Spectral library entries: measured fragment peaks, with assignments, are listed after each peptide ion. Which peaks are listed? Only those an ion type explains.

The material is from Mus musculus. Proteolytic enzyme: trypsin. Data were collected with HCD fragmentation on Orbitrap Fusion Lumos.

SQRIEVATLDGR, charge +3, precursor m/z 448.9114
173.092;0.04 <internal AT>, 175.119;0.13 <y1>, 187.144;0.12 <internal TL-28>
197.128;0.05 <internal TL-18>, 215.139;0.06 <internal TL>, 232.140;0.57 <y2>
307.666;0.21 <b5^2>, 330.141;0.04 <y3-17>, 347.167;0.46 <y3>
357.201;0.04 <b6^2>, 372.200;0.10 <b3>, 443.239;0.05 <b8^2>
460.251;0.35 <y4>, 485.283;0.07 <b4>, 543.287;0.04 <y5-18>
556.315;0.04 <y10-18^2>, 561.300;0.58 <y5>, 565.322;0.06 <y10^2>
586.329;0.12 <a5>, 597.305;0.04 <b5-17>, 614.326;1.00 <b5>
632.336;0.35 <y6>, 713.395;0.40 <b6>, 756.439;0.07 <a7>
784.431;0.23 <b7>, 867.471;0.06 <b8-18>, 885.477;0.06 <b8>
Reliability: 99%